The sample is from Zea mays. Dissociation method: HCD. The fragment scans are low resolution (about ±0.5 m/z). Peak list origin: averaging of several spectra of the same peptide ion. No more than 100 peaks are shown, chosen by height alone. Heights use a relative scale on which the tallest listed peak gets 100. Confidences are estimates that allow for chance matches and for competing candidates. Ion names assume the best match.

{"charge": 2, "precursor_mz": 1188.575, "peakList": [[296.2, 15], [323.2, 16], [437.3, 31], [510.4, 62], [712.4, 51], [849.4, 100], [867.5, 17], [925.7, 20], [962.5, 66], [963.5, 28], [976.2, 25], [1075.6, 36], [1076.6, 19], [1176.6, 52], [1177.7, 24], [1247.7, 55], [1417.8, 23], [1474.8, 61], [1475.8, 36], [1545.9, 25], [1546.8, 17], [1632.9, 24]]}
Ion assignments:
- 437.3: y3 +DFR
- 712.4: y5 +C[Carbamidomethyl]D
- 849.4: y6 +H
- 962.5: y7 +L
- 1075.6: y8 +L
- 1176.6: y9 +T
- 1247.7: y10 +A
- 1417.8: y12 +GL
- 1474.8: y13 +G
- 1545.9: y14 +A
- 1632.9: y15 +S
- 925.7: y17++ +GC[Carbamidomethyl]
- 976.2: y18++ +T
- 296.2: b3-NH3
- 510.4: b5-NH3
- 963.5: y7 M+1
- 1076.6: y8 M+1
- 1177.7: y9 M+1
- 1475.8: y13 M+1
- 1546.8: y14 M+1
Leading candidate: QALLTGC[Carbamidomethyl]SAGGLATLLHC[Carbamidomethyl]DDFR (99%)
Modified residues: carbamidomethylation on C7 and carbamidomethylation on C18 | Bond coverage: 13 of 21 | Order not fixed by the main ion series: Q1-L4, G6-C7, G11-L12, C18-D19, D20-R22